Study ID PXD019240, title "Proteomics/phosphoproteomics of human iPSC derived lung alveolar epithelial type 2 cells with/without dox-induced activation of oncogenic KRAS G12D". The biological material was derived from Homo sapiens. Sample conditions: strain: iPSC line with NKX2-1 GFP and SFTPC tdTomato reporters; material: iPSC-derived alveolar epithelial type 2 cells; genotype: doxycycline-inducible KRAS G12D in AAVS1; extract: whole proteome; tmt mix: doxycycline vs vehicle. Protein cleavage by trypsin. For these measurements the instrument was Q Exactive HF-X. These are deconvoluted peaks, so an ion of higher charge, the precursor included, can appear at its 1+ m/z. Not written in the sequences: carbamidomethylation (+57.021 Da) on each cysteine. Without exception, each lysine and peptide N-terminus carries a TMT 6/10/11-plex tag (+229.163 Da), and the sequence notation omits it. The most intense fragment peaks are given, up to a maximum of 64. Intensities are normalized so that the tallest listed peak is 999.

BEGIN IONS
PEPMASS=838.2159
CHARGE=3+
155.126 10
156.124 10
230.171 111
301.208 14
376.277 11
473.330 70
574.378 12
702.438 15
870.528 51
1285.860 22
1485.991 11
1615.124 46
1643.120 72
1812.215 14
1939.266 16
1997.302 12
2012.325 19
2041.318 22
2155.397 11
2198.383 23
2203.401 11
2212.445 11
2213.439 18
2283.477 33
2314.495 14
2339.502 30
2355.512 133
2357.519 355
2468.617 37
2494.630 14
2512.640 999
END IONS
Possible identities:
  AGAAKAKKPAGATPK	0.90
Elemental formula: C100[13C]20H207N24[15N]5O27
Theoretical neutral mass: 2511.6239 Da
Error: +0.8 ppm
Matched intensity: 66%
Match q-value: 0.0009
Protein's organism: Homo sapiens
Interpreted peaks: 2512.640 is precursor | 230.171 is whole tag | 1643.120 is b8 | 473.330 is y2 | 870.528 is y7 | 1615.124 is a8 | 1285.860 is b7 | 2213.439 is y14 13C | 1939.266 is b12 | 702.438 is y5 | 301.208 is b1 | 574.378 is y3 | 2212.445 is y14 | 376.277 is y1